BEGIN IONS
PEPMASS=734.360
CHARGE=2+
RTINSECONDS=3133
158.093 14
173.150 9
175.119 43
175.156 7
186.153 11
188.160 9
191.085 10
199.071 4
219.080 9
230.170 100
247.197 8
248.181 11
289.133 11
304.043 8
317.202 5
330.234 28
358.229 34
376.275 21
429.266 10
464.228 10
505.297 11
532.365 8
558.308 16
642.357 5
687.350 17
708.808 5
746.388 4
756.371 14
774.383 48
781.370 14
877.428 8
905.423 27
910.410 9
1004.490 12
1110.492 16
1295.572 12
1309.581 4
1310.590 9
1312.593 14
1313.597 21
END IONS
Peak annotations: {"175.119": "y1 +R", "464.228": "y4 +ASM", "781.370": "y7 +SMV", "910.410": "y8 +E", "1110.492": "y10 +AE", "358.229": "b1 +(+229.16)-Q", "429.266": "b2 +A", "558.308": "b3 +E", "687.350": "b4 +E", "774.383": "b5 +S", "905.423": "b6 +M", "1004.490": "b7 +V", "158.093": "y1-NH3", "289.133": "y2-NH3", "756.371": "b5-H2O", "330.234": "a1", "746.388": "a5", "877.428": "a6", "191.085": "int SM-CO", "219.080": "int SM", "230.170": "cleaved tag"}
What it could be: {"(+229.16)-QAEESMVASMR": 0.99}
Mods: a TMT 6/10/11-plex tag on the N-terminus; Molecular formula: C56[13C]4H103N16[15N]O21S2; Explained intensity: 71%; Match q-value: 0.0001; Protein match: ADP-ribosylation factor GTPase-activating protein 2 (Arfgap2, Q99K28); Measured neutral mass: 1466.705 Da; Residues the ladder does not order: A8-M10

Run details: The biological source of the sample is Mus musculus. Conditions of this sample: material: liver. Enzymatic digestion was performed using trypsin. Instrument | Q Exactive HF.